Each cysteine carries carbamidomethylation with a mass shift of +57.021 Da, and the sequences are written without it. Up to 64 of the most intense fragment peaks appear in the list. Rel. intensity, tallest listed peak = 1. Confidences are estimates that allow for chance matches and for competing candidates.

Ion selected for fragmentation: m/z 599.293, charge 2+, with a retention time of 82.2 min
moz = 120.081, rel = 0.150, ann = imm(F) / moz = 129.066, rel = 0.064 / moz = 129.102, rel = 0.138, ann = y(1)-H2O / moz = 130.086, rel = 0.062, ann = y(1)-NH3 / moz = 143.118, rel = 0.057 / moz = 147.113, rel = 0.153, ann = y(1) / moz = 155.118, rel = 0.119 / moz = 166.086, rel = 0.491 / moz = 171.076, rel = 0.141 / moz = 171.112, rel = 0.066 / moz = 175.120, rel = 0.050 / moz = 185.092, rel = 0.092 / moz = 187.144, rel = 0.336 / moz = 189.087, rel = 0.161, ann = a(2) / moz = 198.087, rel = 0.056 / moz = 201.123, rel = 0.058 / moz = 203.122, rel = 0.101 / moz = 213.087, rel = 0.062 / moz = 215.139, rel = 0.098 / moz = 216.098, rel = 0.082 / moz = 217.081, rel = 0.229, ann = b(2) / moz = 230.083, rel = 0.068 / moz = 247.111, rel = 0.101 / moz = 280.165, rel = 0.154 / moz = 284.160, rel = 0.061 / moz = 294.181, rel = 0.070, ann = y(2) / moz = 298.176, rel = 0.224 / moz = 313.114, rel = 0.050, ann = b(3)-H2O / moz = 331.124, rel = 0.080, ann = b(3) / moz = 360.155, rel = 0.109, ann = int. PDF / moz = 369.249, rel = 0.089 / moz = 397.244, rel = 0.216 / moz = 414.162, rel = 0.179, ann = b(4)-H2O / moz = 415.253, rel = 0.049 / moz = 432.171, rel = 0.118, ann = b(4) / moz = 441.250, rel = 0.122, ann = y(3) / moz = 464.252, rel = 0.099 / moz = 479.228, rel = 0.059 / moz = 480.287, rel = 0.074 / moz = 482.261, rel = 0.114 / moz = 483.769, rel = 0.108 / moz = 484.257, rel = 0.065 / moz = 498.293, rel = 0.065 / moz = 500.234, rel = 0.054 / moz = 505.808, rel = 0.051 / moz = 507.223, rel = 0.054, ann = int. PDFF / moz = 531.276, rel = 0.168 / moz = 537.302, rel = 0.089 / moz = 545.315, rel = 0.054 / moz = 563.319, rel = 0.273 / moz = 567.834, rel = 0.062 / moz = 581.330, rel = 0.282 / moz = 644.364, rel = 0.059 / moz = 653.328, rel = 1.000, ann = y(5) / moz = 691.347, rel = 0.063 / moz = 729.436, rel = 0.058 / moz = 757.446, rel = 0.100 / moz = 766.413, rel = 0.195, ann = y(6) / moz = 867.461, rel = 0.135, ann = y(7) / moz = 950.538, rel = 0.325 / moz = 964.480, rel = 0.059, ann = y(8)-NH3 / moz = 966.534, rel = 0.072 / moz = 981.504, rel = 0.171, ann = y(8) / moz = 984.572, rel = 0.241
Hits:
* TDNTIPDFFK | near certain
Modifications: none | Formula: C55H80N12O18 | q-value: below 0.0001 | Measured neutral mass: 1196.571 Da | Order not fixed by the main ion series: T1-D2, P6-D7
Probably co-isolated: TIGGIIIPDTAK/2 at m/z 599.86, with 215.139 -> b(2); 531.276 -> y(5); 644.364 -> y(6); 757.446 -> y(7); 984.572 -> y(10)

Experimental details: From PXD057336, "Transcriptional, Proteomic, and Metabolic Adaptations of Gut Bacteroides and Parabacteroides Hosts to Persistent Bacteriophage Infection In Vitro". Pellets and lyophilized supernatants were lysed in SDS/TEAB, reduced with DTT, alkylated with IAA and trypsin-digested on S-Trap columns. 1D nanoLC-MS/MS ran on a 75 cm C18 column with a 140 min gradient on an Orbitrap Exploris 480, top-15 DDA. The proteins had been digested by trypsin. Spectra were acquired by HCD fragmentation; the instrument was Orbitrap Exploris 480.